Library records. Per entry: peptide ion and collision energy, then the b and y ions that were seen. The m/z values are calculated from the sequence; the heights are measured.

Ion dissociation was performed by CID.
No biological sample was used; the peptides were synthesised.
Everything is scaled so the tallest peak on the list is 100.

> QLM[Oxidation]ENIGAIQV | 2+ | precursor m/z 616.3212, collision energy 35
242.150 / 23 b2
246.145 / 40 y2
359.229 / 24 y3
389.185 / 3 b3
430.266 / 4 y4
487.287 / 44 y5
518.228 / 4 b4
600.372 / 11 y6
632.271 / 11 b5
714.414 / 3 y7
745.355 / 55 b6
802.376 / 7 b7
843.457 / 4 y8
873.413 / 75 b8
986.498 / 100 b9
990.492 / 1 y9
1103.577 / 1 y10
1114.556 / 2 b10

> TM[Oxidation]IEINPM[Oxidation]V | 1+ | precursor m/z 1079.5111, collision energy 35
362.174 / 42 y3
476.217 / 39 y4
491.217 / 13 b4
589.301 / 8 y5
604.301 / 21 b5
718.344 / 100 y6
815.397 / 31 b7
831.428 / 9 y7
962.432 / 45 b8
978.463 / 1 y8

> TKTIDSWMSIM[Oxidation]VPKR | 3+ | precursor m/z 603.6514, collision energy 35
175.119 / 6 y1
230.150 / 7 b2
250.171 / 1 y4++
280.158 / 1 b5++
303.214 / 2 y2
323.674 / 2 b6++
323.689 / 2 y5++
331.198 / 2 b3
380.231 / 2 y6++
400.267 / 19 y3
423.747 / 4 y7++
444.282 / 5 b4
482.234 / 4 b8++
489.267 / 11 y8++
499.335 / 10 y4
559.309 / 17 b5
582.292 / 53 b10++
582.307 / 53 y9++
625.823 / 17 y10++
646.341 / 17 b6
646.370 / 17 y5
655.810 / 3 b11++
683.336 / 13 y11++
705.344 / 5 b12++
739.878 / 17 y12++
759.455 / 8 y6
790.402 / 100 y13++
832.420 / 3 b7
846.487 / 9 y7
854.450 / 3 y14++
963.460 / 3 b8
977.527 / 4 y8
1050.492 / 2 b9
1163.577 / 1 b10
1163.606 / 1 y9
1250.638 / 1 y10
1365.665 / 1 y11
1478.749 / 1 y12

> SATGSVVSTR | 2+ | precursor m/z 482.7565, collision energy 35
159.076 / 9 b2
175.119 / 13 y1
260.124 / 22 b3
276.167 / 24 y2
281.171 / 2 y5++
317.146 / 12 b4
324.687 / 1 y6++
353.198 / 7 y7++
363.199 / 36 y3
403.722 / 100 y8++
404.178 / 100 b5
439.241 / 13 y9++
462.267 / 70 y4
503.246 / 25 b6
561.336 / 30 y5
602.314 / 25 b7
648.367 / 19 y6
689.346 / 26 b8
705.389 / 71 y7
790.394 / 5 b9
806.437 / 32 y8
877.474 / 1 y9

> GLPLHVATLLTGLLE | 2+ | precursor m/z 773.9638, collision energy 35
261.145 / 16 y2
268.166 / 1 b3
374.229 / 2 y3
381.250 / 2 b4
395.235 / 1 b8++
431.250 / 7 y4
451.777 / 2 b9++
508.319 / 1 b10++
518.309 / 6 b5
532.298 / 22 y5
583.843 / 2 y11++
587.353 / 24 b12++
617.377 / 12 b6
640.385 / 3 y12++
643.895 / 100 b13++
645.382 / 42 y6
688.414 / 36 b7
688.911 / 36 y13++
700.437 / 93 b14++
745.453 / 30 y14++
758.466 / 12 y7
789.462 / 7 b8
859.513 / 8 y8
902.546 / 48 b9
930.551 / 6 y9
1015.630 / 44 b10
1029.619 / 2 y10
1116.678 / 17 b11
1166.678 / 3 y11
1173.699 / 8 b12
1279.762 / 1 y12
1286.783 / 30 b13
1376.815 / 3 y13
1399.867 / 1 b14

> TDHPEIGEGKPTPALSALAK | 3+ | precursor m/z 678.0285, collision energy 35
217.082 / 1 b2
218.150 / 2 y2
226.100 / 8 b4++
245.155 / 6 y5++
331.234 / 4 y3
337.216 / 3 y7++
347.164 / 2 b6++
354.141 / 18 b3
385.742 / 11 y8++
402.271 / 3 y4
436.266 / 4 y9++
440.196 / 4 b8++
451.194 / 5 b4
484.792 / 19 y10++
489.303 / 8 y5
532.754 / 12 b10++
548.840 / 8 y11++
577.351 / 16 y12++
580.236 / 6 b5
581.280 / 9 b11++
602.387 / 11 y6
631.804 / 9 b12++
670.383 / 7 y14++
673.424 / 1 y7
693.320 / 14 b6
715.849 / 7 b14++
750.342 / 7 b7
770.477 / 32 y8
772.391 / 10 b15++
791.446 / 7 y16++
839.972 / 100 y17++
851.426 / 20 b17++
871.525 / 11 y9
879.384 / 32 b8
907.968 / 72 b18++
908.502 / 32 y18++
936.406 / 18 b9
943.486 / 14 b19++
968.578 / 56 y10
1064.501 / 13 b10
1096.672 / 11 y11
1153.694 / 3 y12
1161.553 / 1 b11
1262.601 / 1 b12
1282.737 / 1 y13
1339.758 / 1 y14
1359.654 / 1 b13
1452.842 / 1 y15